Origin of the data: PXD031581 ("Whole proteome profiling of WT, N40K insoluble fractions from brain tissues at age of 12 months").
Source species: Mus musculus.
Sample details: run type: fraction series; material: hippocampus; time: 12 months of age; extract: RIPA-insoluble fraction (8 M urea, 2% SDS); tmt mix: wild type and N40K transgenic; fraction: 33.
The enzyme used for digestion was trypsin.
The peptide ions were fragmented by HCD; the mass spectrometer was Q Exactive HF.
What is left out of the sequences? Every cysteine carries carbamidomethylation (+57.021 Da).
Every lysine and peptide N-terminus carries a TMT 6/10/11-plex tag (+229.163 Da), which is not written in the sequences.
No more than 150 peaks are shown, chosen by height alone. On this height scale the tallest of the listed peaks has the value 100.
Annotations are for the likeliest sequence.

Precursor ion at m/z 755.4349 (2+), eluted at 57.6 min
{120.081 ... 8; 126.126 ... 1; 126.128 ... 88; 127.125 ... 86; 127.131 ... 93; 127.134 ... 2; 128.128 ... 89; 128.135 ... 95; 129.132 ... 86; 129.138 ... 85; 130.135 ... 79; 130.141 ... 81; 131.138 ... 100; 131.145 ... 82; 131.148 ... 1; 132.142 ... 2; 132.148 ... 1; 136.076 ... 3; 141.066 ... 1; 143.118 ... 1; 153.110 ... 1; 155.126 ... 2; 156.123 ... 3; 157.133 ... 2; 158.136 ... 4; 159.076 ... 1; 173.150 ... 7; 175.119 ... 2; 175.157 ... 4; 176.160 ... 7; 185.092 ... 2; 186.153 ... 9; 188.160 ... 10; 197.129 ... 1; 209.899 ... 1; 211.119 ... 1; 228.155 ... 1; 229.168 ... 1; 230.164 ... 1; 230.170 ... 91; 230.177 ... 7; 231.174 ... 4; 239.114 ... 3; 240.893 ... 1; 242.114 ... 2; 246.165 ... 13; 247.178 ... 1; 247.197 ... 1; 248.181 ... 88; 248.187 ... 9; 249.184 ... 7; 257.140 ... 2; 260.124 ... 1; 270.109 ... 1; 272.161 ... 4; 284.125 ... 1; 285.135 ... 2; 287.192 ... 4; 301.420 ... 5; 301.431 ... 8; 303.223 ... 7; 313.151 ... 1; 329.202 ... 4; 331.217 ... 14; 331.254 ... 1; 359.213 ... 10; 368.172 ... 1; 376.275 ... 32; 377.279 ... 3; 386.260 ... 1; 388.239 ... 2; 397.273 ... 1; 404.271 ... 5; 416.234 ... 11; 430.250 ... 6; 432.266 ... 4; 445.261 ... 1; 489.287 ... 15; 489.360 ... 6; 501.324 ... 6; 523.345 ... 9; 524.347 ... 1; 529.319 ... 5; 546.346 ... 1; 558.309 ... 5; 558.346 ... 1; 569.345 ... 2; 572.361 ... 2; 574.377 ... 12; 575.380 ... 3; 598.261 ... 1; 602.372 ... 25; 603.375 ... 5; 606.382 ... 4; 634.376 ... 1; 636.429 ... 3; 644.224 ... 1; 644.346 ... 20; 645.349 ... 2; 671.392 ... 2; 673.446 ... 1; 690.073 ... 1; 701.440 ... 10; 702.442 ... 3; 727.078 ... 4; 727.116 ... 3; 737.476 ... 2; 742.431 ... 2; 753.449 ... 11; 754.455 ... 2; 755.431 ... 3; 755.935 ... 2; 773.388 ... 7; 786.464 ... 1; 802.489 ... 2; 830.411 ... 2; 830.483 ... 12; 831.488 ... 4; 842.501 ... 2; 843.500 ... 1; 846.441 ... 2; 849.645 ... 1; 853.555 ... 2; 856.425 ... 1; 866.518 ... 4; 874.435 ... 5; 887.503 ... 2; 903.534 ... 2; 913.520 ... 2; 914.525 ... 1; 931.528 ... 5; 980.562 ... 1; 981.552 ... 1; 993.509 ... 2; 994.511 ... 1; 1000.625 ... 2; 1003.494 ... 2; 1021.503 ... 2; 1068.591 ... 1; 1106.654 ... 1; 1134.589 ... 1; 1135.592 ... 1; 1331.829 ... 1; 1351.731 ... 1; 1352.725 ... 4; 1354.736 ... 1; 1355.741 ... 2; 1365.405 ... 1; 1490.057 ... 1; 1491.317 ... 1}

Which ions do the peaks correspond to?
y1 +K 376.275
y2 +I 489.360
y3 +F 636.429
y4 +T 737.476
y5 +E 866.518
y6 +D 981.552
b1 +E 359.213
b2 +G 416.234
b3 +I 529.319
b4 +D 644.346
b5 +E 773.388
b6 +T 874.435
b7 +F 1021.503
b8 +I 1134.589
b6-18 856.425
b7-18 1003.494
a1 331.217
a2 388.239
a3 501.324
a6 846.441
a7 993.509
p^2+ 755.431
imm F 120.081
cleaved tag 230.170
reporter ion 126.126
reporter ion 126.128
reporter ion 127.125
reporter ion 127.131
reporter ion 127.134
reporter ion 128.128
reporter ion 128.135
reporter ion 129.132
reporter ion 129.138
reporter ion 130.135
reporter ion 130.141
reporter ion 131.138
reporter ion 131.145
reporter ion 131.148
reporter ion iso1 132.142
reporter ion iso1 132.148
cleaved tag iso1 231.174
y1 iso1 377.279
b4 iso1 645.349
p^2+ iso1 755.935
a7 iso1 994.511
b8 iso1 1135.592

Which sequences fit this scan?
EGIDETFIK
Certainty: 99%
Next best: nothing close

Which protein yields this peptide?
HEAT repeat-containing protein 1 (Heatr1, G3X9B1), residues 511 to 519.

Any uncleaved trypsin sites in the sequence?
Count: 0.

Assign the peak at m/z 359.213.
m/z 359.213 is due to b1, that is, the first residue (E), charge 1+.

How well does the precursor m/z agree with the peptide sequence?
The calculated m/z comes out at 755.4319, for an error of +4.0 ppm.